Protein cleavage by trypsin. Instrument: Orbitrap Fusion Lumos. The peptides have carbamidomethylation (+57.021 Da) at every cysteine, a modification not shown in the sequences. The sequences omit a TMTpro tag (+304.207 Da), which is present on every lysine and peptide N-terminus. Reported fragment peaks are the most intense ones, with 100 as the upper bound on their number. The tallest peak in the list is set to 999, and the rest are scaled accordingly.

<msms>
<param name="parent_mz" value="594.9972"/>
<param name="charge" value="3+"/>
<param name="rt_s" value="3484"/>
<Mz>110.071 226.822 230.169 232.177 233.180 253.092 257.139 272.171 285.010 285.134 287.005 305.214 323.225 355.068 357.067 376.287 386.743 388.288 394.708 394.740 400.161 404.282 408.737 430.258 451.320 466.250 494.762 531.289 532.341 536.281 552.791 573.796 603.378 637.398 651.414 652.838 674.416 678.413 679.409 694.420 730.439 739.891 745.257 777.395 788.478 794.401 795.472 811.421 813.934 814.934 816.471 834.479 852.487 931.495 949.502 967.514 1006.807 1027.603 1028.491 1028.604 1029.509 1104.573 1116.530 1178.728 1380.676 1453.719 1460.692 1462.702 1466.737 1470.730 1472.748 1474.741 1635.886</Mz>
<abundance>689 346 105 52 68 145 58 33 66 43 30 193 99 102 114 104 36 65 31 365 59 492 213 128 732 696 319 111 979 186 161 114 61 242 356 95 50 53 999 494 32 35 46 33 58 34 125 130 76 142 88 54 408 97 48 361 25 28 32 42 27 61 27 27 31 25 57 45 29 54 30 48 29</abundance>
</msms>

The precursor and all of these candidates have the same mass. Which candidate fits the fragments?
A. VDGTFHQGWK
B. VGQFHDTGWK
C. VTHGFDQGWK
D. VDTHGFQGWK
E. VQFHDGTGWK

(E)
Per candidate, the matched b and y ions number 5 for A, 7 for B, 5 for C, 5 for D and 17 for E.

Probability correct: 99%
Labelled peaks: 679.409 b3 | 532.341 b2 | 451.320 y1 | 466.250 b5++ | 110.071 imm H | 694.420 y3 | 404.282 b1 | 852.487 y5 | 967.514 y6 | 651.414 a3 | 494.762 b6++ | 637.398 y2 | 408.737 b4++ | 305.214 intact tag | 536.281 b7-H2O++ | 552.791 y7++ | 253.092 internal HD | 795.472 y4 | 573.796 b8++ | 376.287 a1 | 931.495 b5 | 816.471 b4 | 1104.573 y7 | 400.161 internal FHD | 788.478 a4 | 257.139 internal FH-CO | 834.479 y5-H2O | 949.502 y6-H2O | 285.134 internal FH